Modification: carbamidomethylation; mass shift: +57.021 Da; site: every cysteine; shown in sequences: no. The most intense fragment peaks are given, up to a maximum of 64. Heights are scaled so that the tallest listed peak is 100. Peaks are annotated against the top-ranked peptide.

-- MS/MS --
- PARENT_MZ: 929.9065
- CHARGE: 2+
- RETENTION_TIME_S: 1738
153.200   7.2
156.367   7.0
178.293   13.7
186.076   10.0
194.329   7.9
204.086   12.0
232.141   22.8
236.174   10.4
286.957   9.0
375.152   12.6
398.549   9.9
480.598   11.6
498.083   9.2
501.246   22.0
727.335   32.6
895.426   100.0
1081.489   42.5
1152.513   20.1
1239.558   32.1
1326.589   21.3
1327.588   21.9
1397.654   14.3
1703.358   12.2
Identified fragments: y_2 +GR = 232.14; y_5 +GPD = 501.25; y_7 +PE = 727.34; y_9 +PA = 895.43; y_11 +GE = 1081.49; y_12 +A = 1152.51; y_13 +S = 1239.56; y_14 +S = 1326.59; b_4 = 375.15; y_14 13C = 1327.59
ID: ASDTSASSAGEPAPEGPDGR (prob. 0.99)
Modifications: none
Error: +0.4 ppm
Intensity explained: 71%
Organism: Zalophus californianus
Observed mass: 1857.798 Da

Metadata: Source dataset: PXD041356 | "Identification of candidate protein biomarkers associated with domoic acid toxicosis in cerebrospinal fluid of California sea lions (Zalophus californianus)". Sample from Zalophus californianus. Sample details: material: cerebrospinal fluid; setting: stranded animals in rehabilitation, collected post-mortem. Proteolytic enzyme: trypsin. Mass spectrometer used: Orbitrap Fusion Lumos.